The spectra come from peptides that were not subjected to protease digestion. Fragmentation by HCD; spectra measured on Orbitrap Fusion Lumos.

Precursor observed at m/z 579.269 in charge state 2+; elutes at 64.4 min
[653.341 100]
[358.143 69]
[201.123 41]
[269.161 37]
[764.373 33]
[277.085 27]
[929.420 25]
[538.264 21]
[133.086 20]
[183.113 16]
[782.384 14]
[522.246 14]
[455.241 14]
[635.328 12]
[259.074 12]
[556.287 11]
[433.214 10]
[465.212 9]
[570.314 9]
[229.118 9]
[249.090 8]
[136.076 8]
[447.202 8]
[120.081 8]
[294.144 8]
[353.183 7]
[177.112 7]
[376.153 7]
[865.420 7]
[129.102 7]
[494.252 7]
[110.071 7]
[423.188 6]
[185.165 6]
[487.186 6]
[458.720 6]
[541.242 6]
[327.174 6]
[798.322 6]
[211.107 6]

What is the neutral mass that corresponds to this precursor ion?
In daltons, 1156.523, from (m/z − 1.00728) × 2.

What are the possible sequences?
1. EVM(ox)EPTWHI	firm, 99%

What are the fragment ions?
110.071 is H immonium, 201.123 is a2, 211.107 is b2-H2O, 229.118 is b2, 249.090 is internal-M(ox)E-CO, 259.074 is internal-M(ox)E-H2O, 269.161 is y2, 277.085 is internal-M(ox)E, 327.174 is y5^2, 358.143 is b3-H2O, 376.153 is b3, 433.214 is y7-CH4SO^2, 455.241 is y3, 465.212 is y7^2, 487.186 is b4-H2O, 522.246 is internal-PTWH, 556.287 is y4, 635.328 is y5-H2O, 653.341 is y5, 764.373 is y6-H2O, 782.384 is y6, 865.420 is y7-CH4SO, 929.420 is y7